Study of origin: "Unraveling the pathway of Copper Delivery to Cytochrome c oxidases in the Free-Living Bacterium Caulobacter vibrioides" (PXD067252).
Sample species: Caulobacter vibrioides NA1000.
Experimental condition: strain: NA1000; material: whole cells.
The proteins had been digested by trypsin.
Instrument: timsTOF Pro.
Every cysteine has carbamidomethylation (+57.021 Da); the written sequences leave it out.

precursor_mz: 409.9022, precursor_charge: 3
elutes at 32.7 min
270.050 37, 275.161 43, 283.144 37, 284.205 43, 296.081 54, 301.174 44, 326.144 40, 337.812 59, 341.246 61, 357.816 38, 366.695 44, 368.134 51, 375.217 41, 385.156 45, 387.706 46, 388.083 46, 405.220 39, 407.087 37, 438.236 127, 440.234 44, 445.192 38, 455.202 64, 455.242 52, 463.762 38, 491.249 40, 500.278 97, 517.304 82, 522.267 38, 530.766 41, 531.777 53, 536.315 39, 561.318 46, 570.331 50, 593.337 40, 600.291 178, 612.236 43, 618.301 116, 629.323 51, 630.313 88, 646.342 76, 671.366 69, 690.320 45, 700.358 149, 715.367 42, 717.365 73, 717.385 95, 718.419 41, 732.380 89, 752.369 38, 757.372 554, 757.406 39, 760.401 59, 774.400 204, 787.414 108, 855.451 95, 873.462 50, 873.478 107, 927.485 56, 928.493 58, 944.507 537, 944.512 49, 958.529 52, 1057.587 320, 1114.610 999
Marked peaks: y6^2+ at 387.706; y3-NH3 at 500.278; y3 at 517.304; y4-NH3 at 629.323; y4 at 646.342; y5-NH3 at 700.358; y5 at 717.385; y6-NH3 at 757.372; y6 at 774.400; y7-H2O at 855.451; y7 at 873.462; y8-NH3 at 927.485; y8-NH3 13C at 928.493; y8 at 944.507; y9 at 1057.587; y10 at 1114.610
Candidates:
- IGLAVGAEWRR (0.99)
Modifications: none | Share of listed intensity explained: 56% | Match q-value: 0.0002 | Protein's organism: Caulobacter vibrioides | Neutral mass: 1226.685 Da | Order not shown by the fragments: W9-R11